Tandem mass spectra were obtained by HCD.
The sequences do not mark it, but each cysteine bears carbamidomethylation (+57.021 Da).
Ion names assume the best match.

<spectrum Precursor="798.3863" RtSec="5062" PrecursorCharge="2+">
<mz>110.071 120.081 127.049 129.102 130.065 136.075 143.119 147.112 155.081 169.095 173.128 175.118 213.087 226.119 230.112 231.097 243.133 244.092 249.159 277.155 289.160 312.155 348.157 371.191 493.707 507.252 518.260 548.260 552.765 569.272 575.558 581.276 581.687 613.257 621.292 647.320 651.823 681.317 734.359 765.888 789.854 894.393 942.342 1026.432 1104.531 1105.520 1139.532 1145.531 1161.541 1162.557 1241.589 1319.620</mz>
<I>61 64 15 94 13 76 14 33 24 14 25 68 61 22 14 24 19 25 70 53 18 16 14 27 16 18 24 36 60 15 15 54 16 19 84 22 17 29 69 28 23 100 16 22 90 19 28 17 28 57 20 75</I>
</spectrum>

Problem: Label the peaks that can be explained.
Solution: 136.075 imm Y; 155.081 GP internal; 175.118 y1; 249.159 a2; 277.155 b2; 289.160 y2; 548.260 y4; 552.765 y9++; 581.276 y10++; 647.320 y5; 734.359 y6; 894.393 y7; 1104.531 y9; 1161.541 y10; 1319.620 y12

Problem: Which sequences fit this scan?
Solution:
1. LYGTGPLCSVCVNR, 99%

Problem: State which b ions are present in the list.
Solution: b2.

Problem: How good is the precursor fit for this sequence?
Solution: We calculate m/z 798.3871, so the error is -1.0 ppm.

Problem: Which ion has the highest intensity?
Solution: m/z 894.393 is y7: the last 7 residues (CSVCVNR), charge 1+.

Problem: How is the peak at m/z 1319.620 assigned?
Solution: You are looking at y12 at m/z 1319.620, which corresponds to the last 12 residues (GTGPLCSVCVNR), charge 1+.